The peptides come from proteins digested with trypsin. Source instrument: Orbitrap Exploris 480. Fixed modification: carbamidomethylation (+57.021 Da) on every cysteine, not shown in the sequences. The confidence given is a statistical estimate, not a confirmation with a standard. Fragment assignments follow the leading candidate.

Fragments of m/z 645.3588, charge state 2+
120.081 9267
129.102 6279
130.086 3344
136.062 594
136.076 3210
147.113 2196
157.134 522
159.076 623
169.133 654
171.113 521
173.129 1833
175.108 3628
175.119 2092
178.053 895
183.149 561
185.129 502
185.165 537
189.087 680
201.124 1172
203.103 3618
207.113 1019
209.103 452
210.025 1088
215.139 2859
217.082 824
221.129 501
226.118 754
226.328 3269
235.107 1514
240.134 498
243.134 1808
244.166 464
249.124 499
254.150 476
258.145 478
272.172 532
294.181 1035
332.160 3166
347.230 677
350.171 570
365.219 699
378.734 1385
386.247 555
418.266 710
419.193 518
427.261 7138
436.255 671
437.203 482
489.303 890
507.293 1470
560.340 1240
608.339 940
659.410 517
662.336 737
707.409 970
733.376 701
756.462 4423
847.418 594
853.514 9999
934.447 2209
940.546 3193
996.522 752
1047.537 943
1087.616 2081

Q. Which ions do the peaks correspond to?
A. 147.11 y1 +K, 347.23 y3 +TV, 418.27 y4 +A, 489.30 y5 +A, 560.34 y6 +A, 659.41 y7 +V, 756.46 y8 +P, 378.73 y8(2+), 853.51 y9 +P, 427.26 y9(2+), 940.55 y10 +S, 1087.62 y11 +F, 203.10 b2 +TT, 350.17 b3 +F, 437.20 b4 +S, 129.10 y1-18, 130.09 y1-17, 332.16 b3-18, 419.19 b4-18, 175.11 a2, 171.11 internal VA, 173.13 internal TV-28, 201.12 internal TV, 207.11 internal FS-28, 221.13 internal TF-28, 235.11 internal FS, 249.12 internal TF, 294.18 internal PPV, 365.22 internal PPVA, 436.26 internal PPVAA, 507.29 internal PPVAAA, 120.08 imm F

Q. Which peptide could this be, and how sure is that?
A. TTFSPPVAAATVK
Estimated confidence: very strong
Probable second peptide in the scan: ELISNASDALEK [z=2] - 243.13 b2, 662.34 y6, 733.38 y7, 847.42 y8, 934.45 y9, 1047.54 y10